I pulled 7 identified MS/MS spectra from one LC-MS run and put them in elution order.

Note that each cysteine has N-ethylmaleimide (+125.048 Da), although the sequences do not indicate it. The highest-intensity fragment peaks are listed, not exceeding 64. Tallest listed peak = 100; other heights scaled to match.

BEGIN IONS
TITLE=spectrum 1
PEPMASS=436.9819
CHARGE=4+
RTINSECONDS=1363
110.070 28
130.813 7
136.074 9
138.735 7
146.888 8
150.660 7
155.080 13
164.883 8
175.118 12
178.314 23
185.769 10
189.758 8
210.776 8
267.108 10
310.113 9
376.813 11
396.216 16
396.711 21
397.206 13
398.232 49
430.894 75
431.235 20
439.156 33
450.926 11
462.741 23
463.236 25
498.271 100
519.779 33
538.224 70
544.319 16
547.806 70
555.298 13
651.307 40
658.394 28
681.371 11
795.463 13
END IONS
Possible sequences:
1. DGHEVIVAEHGGAAVRK (confidence 90%)
Matched intensity: 52%
Backbone bonds with an ion: 7 of 16
Fragment matches:
110.070  immonium H
267.108  int. HE
310.113  b3
398.232  y8++
439.156  b4
498.271  y10++
538.224  b5
547.806  y11++
651.307  b6
658.394  y7
795.463  y8

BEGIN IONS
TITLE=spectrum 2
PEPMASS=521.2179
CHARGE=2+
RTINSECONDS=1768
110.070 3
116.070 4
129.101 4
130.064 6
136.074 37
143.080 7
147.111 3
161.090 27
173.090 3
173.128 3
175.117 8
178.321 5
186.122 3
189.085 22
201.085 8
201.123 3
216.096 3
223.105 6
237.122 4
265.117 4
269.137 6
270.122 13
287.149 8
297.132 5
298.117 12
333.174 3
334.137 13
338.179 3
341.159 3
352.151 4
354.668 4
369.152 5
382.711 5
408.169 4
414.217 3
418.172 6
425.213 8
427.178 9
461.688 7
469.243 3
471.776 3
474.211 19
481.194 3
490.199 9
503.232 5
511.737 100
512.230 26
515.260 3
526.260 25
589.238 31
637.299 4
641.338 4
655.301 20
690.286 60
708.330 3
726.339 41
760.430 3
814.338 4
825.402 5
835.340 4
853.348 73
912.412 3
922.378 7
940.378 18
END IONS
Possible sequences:
1. TSYTDACR (confidence 99%)
Matched intensity: 46%
Backbone bonds with an ion: 6 of 7
Fragment matches:
136.074  immonium Y
161.090  a2
175.117  y1
189.085  b2
237.122  int. YT-CO
265.117  int. YT
334.137  b3-H2O
352.151  b3
418.172  y6-H2O++
427.178  y6++
461.688  y7-H2O++
474.211  y3
589.238  y4
690.286  y5
835.340  y6-H2O
853.348  y6
922.378  y7-H2O
940.378  y7

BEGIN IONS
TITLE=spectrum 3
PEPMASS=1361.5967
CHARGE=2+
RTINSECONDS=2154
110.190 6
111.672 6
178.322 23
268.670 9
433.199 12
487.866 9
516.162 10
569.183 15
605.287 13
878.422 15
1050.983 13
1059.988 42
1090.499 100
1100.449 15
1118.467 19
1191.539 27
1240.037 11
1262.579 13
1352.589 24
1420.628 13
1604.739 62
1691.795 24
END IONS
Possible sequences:
1. QDGDSTPASTASPSSAATPDSSVTAEER (confidence 90%)
Matched intensity: 84%
Backbone bonds with an ion: 11 of 27
Fragment matches:
433.199  y3
605.287  y5
878.422  y8
1050.983  y22-H2O++
1059.988  y22++
1090.499  y10
1100.449  b12-H2O
1118.467  b12
1191.539  y11
1240.037  y26++
1262.579  y12
1352.589  precursor-H2O++
1420.628  y14
1604.739  y16
1691.795  y17

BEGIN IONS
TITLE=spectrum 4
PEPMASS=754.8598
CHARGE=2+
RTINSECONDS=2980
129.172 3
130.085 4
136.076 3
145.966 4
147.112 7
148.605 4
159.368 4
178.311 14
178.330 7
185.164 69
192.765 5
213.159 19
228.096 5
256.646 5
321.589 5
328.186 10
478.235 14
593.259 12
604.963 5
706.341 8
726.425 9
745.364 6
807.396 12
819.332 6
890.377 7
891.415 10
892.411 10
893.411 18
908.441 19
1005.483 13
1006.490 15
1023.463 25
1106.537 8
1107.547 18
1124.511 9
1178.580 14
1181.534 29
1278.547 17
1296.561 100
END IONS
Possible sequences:
1. VIDGTDTTLDAMEK (confidence 99%)
Matched intensity: 68%
Backbone bonds with an ion: 10 of 13
Fragment matches:
130.085  y1-NH3
147.112  y1
185.164  a2
213.159  b2
328.186  b3
478.235  y4
593.259  y5
706.341  y6
807.396  y7
891.415  y8-NH3
892.411  y8-NH3 isotope
908.441  y8
1023.463  y9
1124.511  y10
1181.534  y11
1278.547  y12-H2O
1296.561  y12

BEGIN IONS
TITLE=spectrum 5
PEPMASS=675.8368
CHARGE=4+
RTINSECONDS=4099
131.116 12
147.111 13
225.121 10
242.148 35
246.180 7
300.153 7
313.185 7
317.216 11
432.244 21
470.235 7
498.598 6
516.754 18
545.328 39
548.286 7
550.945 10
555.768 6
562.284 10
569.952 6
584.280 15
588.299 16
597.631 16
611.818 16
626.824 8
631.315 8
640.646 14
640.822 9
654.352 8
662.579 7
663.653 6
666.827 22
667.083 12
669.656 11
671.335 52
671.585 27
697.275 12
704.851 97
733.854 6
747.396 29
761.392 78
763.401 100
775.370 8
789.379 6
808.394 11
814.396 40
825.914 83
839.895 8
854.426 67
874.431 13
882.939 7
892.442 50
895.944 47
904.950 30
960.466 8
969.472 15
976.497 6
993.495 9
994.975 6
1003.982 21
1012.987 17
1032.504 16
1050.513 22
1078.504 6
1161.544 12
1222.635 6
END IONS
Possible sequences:
1. LQAESGRPHFVEGLEGTESMLDAVK (confidence 99%)
Matched intensity: 78%
Backbone bonds with an ion: 17 of 24
Fragment matches:
147.111  y1
225.121  b2-NH3
242.148  b2
246.180  y2
300.153  int. EGL
313.185  b3
317.216  y3
432.244  y4
470.235  b13+++
516.754  y10-H2O++
545.328  y5
550.945  b15+++
562.284  b10++
569.952  b16+++
611.818  b11++
666.827  y13-NH3++
671.335  precursor-H2O++++
671.585  precursor-NH3++++
704.851  b13++
761.392  b14++
763.401  y7
789.379  y15++
825.914  b15++
854.426  b16++
874.431  y8-H2O
892.442  y8
895.944  b17-H2O++
904.950  b17++
960.466  b18-H2O++
969.472  b18++
976.497  b9
993.495  y9
1003.982  b19-H2O++
1012.987  b19++
1032.504  y10-H2O
1050.513  y10
1078.504  b20++
1161.544  y11-H2O
1222.635  b11

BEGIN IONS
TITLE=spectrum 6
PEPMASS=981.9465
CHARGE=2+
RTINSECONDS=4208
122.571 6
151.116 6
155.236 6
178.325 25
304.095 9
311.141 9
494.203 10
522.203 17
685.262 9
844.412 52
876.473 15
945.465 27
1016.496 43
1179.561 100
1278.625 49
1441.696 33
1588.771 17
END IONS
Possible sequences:
1. MGDAFYVYATPGELGSER (confidence 90%)
Matched intensity: 87%
Backbone bonds with an ion: 8 of 17
Fragment matches:
304.095  b3
311.141  int. FY
494.203  a5
522.203  b5
685.262  b6
844.412  y8
945.465  y9
1016.496  y10
1179.561  y11
1278.625  y12
1441.696  y13
1588.771  y14

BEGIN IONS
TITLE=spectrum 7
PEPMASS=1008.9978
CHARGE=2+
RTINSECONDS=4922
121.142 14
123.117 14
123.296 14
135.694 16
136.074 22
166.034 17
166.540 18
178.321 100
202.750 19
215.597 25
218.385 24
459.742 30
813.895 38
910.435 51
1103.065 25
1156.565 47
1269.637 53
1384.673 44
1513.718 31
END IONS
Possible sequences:
1. GGLYLEDLFVEEEYRGK (confidence 90%)
Matched intensity: 48%
Backbone bonds with an ion: 6 of 16
Fragment matches:
136.074  immonium Y
813.895  y13++
910.435  y7
1156.565  y9
1269.637  y10
1384.673  y11
1513.718  y12

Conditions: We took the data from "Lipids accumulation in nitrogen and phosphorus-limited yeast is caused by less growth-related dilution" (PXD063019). Species in the dataset: Yarrowia lipolytica and Rhodotorula toruloides. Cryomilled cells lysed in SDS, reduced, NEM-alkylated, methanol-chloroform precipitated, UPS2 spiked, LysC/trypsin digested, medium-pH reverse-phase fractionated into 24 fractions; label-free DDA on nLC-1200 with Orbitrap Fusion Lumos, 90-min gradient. Conditions of this sample: strain: IFO0880; material: cells; method: label-free data-dependent acquisition, Orbitrap Fusion Lumos. Proteins were proteolysed with trypsin. For these spectra the fragmentation method was HCD.